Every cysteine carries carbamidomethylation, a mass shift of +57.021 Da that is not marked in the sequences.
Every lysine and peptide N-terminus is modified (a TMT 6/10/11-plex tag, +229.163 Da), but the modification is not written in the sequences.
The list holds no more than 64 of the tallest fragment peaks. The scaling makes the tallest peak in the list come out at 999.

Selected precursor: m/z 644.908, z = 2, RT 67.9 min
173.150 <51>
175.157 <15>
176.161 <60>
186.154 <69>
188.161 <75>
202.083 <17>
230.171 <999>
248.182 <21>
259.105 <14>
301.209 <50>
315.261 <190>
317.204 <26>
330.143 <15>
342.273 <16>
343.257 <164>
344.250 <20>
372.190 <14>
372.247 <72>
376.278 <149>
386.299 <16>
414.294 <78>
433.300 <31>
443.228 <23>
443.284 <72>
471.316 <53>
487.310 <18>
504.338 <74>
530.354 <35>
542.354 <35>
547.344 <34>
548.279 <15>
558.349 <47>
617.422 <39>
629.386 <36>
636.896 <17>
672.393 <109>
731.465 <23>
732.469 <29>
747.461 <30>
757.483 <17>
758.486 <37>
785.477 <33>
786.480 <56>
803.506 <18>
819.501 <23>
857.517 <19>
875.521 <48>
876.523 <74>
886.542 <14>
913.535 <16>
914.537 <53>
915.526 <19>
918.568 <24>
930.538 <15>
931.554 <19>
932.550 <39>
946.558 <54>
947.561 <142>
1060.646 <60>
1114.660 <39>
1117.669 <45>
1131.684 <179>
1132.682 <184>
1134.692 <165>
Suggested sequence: IAGSNLQK
How sure: confident, 99%
Mods: only the fixed ones
Share of listed intensity explained: 53%
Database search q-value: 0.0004
Protein: Methyltransferase type 12 (Dhaf_1649, B8FPH0)
Protein positions: 80-87
Organism: Desulfitobacterium hafniense
Observed mass: 1287.801 Da
Residues whose order the peaks leave open: none
Labelled peaks:
173.150 <51> "?"
175.157 <15> "?"
176.161 <60> "?"
186.154 <69> "?"
188.161 <75> "?"
202.083 <17> "?"
230.171 <999> "tag ion"
248.182 <21> "?"
259.105 <14> "internal GSN"
301.209 <50> "?"
315.261 <190> "a1"
317.204 <26> "?"
330.143 <15> "internal AGSN"
342.273 <16> "?"
343.257 <164> "b1"
344.250 <20> "?"
372.190 <14> "internal GSNL"
372.247 <72> "?"
376.278 <149> "y1"
386.299 <16> "a2"
414.294 <78> "b2"
433.300 <31> "?"
443.228 <23> "internal SNLQ"
443.284 <72> "?"
471.316 <53> "b3"
487.310 <18> "y2-NH3"
504.338 <74> "y2"
530.354 <35> "a4"
542.354 <35> "?"
547.344 <34> "?"
548.279 <15> "?"
558.349 <47> "b4"
617.422 <39> "y3"
629.386 <36> "?"
636.896 <17> "?"
672.393 <109> "b5"
731.465 <23> "y4"
732.469 <29> "?"
747.461 <30> "?"
757.483 <17> "a6"
758.486 <37> "?"
785.477 <33> "b6"
786.480 <56> "?"
803.506 <18> "?"
819.501 <23> "?"
857.517 <19> "y6-H2O"
875.521 <48> "y6"
876.523 <74> "?"
886.542 <14> "?"
913.535 <16> "b7"
914.537 <53> "?"
915.526 <19> "?"
918.568 <24> "?"
930.538 <15> "?"
931.554 <19> "?"
932.550 <39> "?"
946.558 <54> "y7"
947.561 <142> "?"
1060.646 <60> "?"
1114.660 <39> "?"
1117.669 <45> "?"
1131.684 <179> "?"
1132.682 <184> "?"
1134.692 <165> "?"

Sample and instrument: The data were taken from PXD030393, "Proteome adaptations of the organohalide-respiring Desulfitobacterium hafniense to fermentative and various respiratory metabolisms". Organism(s): Desulfitobacterium hafniense DCB-2. Recorded for this sample: strain: DCB-2; material: cells; extract: OFF-Gel peptide fraction; fraction: 12. Protease for the digest: trypsin. Recorded with HCD fragmentation (instrument: Orbitrap Fusion Lumos).